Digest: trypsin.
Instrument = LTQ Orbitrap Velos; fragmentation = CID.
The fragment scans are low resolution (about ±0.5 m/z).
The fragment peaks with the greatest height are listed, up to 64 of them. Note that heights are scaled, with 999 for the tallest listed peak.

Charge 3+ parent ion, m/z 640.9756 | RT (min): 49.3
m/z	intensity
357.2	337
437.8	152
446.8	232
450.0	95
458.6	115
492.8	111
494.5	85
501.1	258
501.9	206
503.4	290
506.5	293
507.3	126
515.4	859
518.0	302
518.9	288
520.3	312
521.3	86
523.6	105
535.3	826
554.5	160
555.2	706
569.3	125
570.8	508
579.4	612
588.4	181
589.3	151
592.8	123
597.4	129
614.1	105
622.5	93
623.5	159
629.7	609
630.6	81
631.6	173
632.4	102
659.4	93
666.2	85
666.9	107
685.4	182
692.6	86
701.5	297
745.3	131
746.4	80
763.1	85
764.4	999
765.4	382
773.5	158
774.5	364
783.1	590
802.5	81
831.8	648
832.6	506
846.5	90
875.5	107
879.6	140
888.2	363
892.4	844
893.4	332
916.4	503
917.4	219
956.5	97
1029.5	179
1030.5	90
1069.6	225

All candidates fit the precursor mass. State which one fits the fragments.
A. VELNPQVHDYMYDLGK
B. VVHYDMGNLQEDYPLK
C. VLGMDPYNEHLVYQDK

The answer is VVHYDMGNLQEDYPLK, option B. The number of matched b and y ions is 6 for A, 19 for B and 2 for C.

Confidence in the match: 99%
What each peak is: 357.2 [y3]; 446.8 [y7^2]; 458.6 [b8^2]; 503.4 [y8^2]; 515.4 [b9^2]; 520.3 [y4]; 521.3 [y4 iso1]; 579.4 [b10^2]; 701.5 [b12^2]; 745.3 [b6]; 764.4 [y6]; 765.4 [y6 iso1]; 783.1 [b13^2]; 802.5 [b7]; 831.8 [b14^2]; 888.2 [b15^2]; 892.4 [y7]; 893.4 [y7 iso1]; 916.4 [b8]; 917.4 [b8 iso1]; 1029.5 [b9]; 1030.5 [b9 iso1]